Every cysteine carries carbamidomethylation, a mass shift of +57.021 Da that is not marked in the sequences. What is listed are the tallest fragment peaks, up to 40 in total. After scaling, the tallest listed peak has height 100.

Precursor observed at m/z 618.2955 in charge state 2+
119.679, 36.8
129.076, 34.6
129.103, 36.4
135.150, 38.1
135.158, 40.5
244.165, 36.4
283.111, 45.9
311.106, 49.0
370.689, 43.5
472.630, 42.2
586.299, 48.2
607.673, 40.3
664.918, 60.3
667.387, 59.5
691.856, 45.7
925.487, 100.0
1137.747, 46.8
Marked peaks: 667.387: y4, 925.487: y6, 311.106: b2, 283.111: a2, 586.299: p-CH4SO²⁺
Leading candidate: M(ox)YEEHLK(gg)R
Posterior probability: 85%
Modifications: oxidation on M1 and a diglycine remnant of ubiquitin on K7; Elemental formula: C52H82N16O17S; Precursor mass error: -0.0 ppm; Backbone bonds with an ion: 2 of 7; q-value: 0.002; Protein match: Enhancer of rudimentary homolog (ERH, P84090); Location: 35-42; Protein's organism: Homo sapiens

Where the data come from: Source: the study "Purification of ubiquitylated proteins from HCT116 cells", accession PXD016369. Species of origin: Homo sapiens. Recorded for this sample: strain: HCT116; material: cells; health: colon carcinoma; treatment: untreated; dose: 0 M; time: 0 min; extract: di-Gly peptide enrichment of TUBE-captured ubiquitylated proteins. Proteolysis was carried out with trypsin. Spectra from Q Exactive.